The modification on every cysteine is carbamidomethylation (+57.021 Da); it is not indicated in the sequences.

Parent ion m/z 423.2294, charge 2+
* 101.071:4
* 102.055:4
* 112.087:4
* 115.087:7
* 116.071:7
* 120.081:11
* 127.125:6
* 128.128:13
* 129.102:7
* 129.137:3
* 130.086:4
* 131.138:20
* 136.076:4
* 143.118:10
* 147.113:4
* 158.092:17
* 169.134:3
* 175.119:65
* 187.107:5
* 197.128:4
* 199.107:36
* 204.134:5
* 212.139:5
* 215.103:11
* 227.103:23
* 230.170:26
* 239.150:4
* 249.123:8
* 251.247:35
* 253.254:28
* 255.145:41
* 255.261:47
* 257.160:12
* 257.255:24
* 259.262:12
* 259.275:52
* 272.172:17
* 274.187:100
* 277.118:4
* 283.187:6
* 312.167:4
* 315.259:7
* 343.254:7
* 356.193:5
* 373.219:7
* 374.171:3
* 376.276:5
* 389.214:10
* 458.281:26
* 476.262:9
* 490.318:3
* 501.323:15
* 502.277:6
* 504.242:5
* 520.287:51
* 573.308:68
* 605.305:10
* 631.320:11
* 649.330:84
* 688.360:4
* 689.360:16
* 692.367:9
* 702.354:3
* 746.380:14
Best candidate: VPEFTPR
Confidence: 99%
Runners-up: none
Bonds covered: 6 of 6
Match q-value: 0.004
Species: Mytilus galloprovincialis
Observed mass: 844.444 Da
Residues the ladder does not order: none
Interpreted peaks:
* 101.071:4 ?
* 102.055:4 imm E
* 112.087:4 imm R-NH3
* 115.087:7 ?
* 116.071:7 ?
* 120.081:11 imm F
* 127.125:6 ?
* 128.128:13 ?
* 129.102:7 ?
* 129.137:3 ?
* 130.086:4 ?
* 131.138:20 ?
* 136.076:4 ?
* 143.118:10 ?
* 147.113:4 ?
* 158.092:17 y1-NH3
* 169.134:3 a2
* 175.119:65 y1
* 187.107:5 ?
* 197.128:4 b2
* 199.107:36 ?
* 204.134:5 ?
* 212.139:5 ?
* 215.103:11 ?
* 227.103:23 ?
* 230.170:26 ?
* 239.150:4 ?
* 249.123:8 ?
* 251.247:35 ?
* 253.254:28 ?
* 255.145:41 y2-NH3
* 255.261:47 ?
* 257.160:12 ?
* 257.255:24 ?
* 259.262:12 ?
* 259.275:52 ?
* 272.172:17 y2
* 274.187:100 ?
* 277.118:4 ?
* 283.187:6 ?
* 312.167:4 ?
* 315.259:7 ?
* 343.254:7 ?
* 356.193:5 y3-NH3
* 373.219:7 y3
* 374.171:3 int PEF
* 376.276:5 ?
* 389.214:10 ?
* 458.281:26 ?
* 476.262:9 ?
* 490.318:3 ?
* 501.323:15 ?
* 502.277:6 y4-H2O
* 504.242:5 ?
* 520.287:51 y4
* 573.308:68 ?
* 605.305:10 ?
* 631.320:11 y5-H2O
* 649.330:84 y5
* 688.360:4 ?
* 689.360:16 ?
* 692.367:9 ?
* 702.354:3 ?
* 746.380:14 y6

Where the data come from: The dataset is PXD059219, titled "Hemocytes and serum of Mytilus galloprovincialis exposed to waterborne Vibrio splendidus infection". The material is from Mytilus galloprovincialis. Sample conditions: run type: fraction series; material: hemocytes; tmt mix: 5 control and 5 Vibrio splendidus infected pools; fraction: high pH fraction 1. Enzyme: trypsin. The instrument used was LTQ Orbitrap Elite.